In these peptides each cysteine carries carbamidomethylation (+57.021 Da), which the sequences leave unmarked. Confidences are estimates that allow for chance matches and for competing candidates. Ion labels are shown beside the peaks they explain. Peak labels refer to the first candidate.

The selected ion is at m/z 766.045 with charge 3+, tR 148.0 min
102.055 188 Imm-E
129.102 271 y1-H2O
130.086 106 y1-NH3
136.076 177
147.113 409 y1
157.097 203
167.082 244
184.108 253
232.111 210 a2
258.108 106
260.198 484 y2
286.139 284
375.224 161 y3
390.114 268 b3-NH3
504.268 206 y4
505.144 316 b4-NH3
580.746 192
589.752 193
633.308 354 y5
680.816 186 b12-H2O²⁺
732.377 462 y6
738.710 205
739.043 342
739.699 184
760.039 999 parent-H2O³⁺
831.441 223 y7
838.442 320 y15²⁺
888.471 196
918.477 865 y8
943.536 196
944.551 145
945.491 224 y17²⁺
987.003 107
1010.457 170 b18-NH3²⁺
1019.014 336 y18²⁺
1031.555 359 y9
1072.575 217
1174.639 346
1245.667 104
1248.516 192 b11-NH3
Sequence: QMM[Oxidation]DVSRTQTAISVVEEDLK
Probability correct: 90%
Alternative assignments: QM[Oxidation]MDVSRTQTAISVVEEDLK - 10%
Localization is not certain.
Modified residues: oxidation on M3
Formula: C94H162N26O36S2
Theoretical neutral mass: 2295.1086 Da
Backbone bonds with an ion: 12 of 19
Protein match: Transport and Golgi organization protein 1 homolog (MIA3, Q5JRA6)
Stretches of unproven order: Q1-M2, D4-V5, S6-A11

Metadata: The analysed material came from Homo sapiens. Sample conditions: method: Q Exactive, LC-MS/MS. Digest: trypsin. Acquired with HCD fragmentation.